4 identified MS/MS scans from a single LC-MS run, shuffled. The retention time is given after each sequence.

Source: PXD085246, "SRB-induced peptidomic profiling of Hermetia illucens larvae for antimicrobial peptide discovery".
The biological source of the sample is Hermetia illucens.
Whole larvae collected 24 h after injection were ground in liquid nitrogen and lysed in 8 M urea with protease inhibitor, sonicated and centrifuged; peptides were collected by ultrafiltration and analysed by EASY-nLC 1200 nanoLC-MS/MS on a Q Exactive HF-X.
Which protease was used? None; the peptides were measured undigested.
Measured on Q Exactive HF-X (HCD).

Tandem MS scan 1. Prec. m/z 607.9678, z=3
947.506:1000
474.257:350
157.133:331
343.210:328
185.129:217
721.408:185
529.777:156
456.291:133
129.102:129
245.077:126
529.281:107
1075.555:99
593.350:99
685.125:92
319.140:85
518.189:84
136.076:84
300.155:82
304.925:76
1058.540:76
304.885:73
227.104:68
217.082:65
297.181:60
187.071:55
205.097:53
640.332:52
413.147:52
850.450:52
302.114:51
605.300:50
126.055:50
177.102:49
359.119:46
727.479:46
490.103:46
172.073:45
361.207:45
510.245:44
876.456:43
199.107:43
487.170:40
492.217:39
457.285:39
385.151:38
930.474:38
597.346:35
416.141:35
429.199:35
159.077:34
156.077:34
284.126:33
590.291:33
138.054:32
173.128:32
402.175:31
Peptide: IADENGFQPEGAHLPRA 0.99
Annotated peaks: a2 at 157.133, int. AD-CO at 159.077, int. NG at 172.073, int. GF-CO at 177.102, b2 at 185.129, int. AD at 187.071, int. PE-CO at 199.107, int. GF at 205.097, int. DE-CO at 217.082, int. PE at 227.104, int. DE at 245.077, int. PEG at 284.126, y5++ at 297.181, b3 at 300.155, int. NGF at 319.140, y3 at 343.210, int. DEN at 359.119, y7++ at 361.207, int. DENG at 416.141, b4 at 429.199, y4 at 456.291, y9++ at 474.257, int. PEGAH at 492.217, y10-H2O++ at 529.281, y10-NH3++ at 529.777, y5 at 593.350, int. PEGAHL at 605.300, y12++ at 640.332, y7 at 721.408, y8 at 850.450, y9-NH3 at 930.474, y9 at 947.506, y10-NH3 at 1058.540, y10 at 1075.555
Eluted at 39.3 min

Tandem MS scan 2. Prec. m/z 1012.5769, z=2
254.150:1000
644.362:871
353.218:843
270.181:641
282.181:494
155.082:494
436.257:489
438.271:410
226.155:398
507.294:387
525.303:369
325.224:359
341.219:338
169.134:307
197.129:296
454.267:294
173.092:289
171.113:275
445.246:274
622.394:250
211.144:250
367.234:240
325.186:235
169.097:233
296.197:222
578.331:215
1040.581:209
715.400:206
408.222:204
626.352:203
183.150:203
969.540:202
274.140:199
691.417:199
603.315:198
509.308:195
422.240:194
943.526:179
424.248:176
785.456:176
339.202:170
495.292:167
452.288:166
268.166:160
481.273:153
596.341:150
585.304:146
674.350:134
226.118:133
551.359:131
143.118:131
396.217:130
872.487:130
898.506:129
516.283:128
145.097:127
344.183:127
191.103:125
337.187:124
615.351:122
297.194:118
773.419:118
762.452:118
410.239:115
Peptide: GIVAPLAYSAPVVAAPGVVTAT 0.99
Annotated peaks: a2 at 143.118, b2 at 171.113, y2-H2O at 173.092, y2 at 191.103, int. APG at 226.118, int. PGV at 254.150, int. VAP at 268.166, b3 at 270.181, y3-H2O at 274.140, int. APL at 282.181, int. PVV at 296.197, int. APGV at 325.186, int. VAAP at 339.202, b4 at 341.219, int. APLA at 353.218, int. APVV at 367.234, b5 at 438.271, int. PLAY at 445.246, int. PGVVT at 454.267, int. PGVVTA at 525.303, b6 at 551.359, int. PLAYSA at 603.315, b7 at 622.394, y7-H2O at 626.352, y7 at 644.362, y8 at 715.400, b8 at 785.456, b9 at 872.487, b10 at 943.526, b11 at 1040.581
Eluted at 76.3 min

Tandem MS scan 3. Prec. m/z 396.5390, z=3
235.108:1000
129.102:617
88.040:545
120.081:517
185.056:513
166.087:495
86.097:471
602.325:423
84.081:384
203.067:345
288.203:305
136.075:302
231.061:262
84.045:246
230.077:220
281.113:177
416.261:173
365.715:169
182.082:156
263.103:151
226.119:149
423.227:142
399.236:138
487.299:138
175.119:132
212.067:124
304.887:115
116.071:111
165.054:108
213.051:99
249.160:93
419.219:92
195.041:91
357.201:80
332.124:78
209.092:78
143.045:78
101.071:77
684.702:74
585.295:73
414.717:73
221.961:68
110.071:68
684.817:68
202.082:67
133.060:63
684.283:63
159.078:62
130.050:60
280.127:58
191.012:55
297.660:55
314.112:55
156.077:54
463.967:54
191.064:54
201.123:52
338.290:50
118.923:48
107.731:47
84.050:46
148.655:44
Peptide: DNIDKDAQIR 0.99
Annotated peaks: imm Q-NH3 at 84.045, imm K-NH3 at 84.081, imm L/I at 86.097, a1 at 88.040, imm Q at 101.071, y1 at 175.119, a2 at 202.082, b2-H2O at 212.067, b2-NH3 at 213.051, b2 at 230.077, y2 at 288.203, y6-NH3++ at 357.201, y6++ at 365.715, y3-NH3 at 399.236, y7-NH3++ at 414.717, y3 at 416.261, y7++ at 423.227, y4 at 487.299, y5-NH3 at 585.295, y5 at 602.325, b6-NH3 at 684.283
Eluted at 14.8 min

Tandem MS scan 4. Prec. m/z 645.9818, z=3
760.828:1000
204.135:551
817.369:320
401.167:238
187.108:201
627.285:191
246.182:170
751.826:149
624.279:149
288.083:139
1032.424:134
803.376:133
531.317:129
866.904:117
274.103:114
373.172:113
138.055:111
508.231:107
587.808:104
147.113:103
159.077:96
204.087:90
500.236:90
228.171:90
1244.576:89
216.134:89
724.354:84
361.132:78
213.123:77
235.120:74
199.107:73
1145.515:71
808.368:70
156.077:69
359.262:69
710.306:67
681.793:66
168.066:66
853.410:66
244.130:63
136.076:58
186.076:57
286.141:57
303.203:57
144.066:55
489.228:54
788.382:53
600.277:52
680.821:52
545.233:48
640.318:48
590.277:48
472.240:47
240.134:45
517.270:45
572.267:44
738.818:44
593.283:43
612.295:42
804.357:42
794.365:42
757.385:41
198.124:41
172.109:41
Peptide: TGDSKTQEETRDGDIVKG 0.99
Annotated peaks: b2 at 159.077, y2-NH3 at 187.108, int. SK-H2O at 198.124, y2 at 204.135, int. SK at 216.134, int. VK at 228.171, b3 at 274.103, int. GDI at 286.141, int. DGD at 288.083, y3 at 303.203, b4 at 361.132, int. DGDI at 401.167, b5 at 489.228, y5 at 531.317, b6-H2O at 572.267, b6 at 590.277, y17+++ at 612.295, y13++ at 724.354, b14-H2O++ at 751.826, b14++ at 760.828, b15-H2O++ at 808.368, b15++ at 817.369, b16++ at 866.904
Eluted at 10.7 min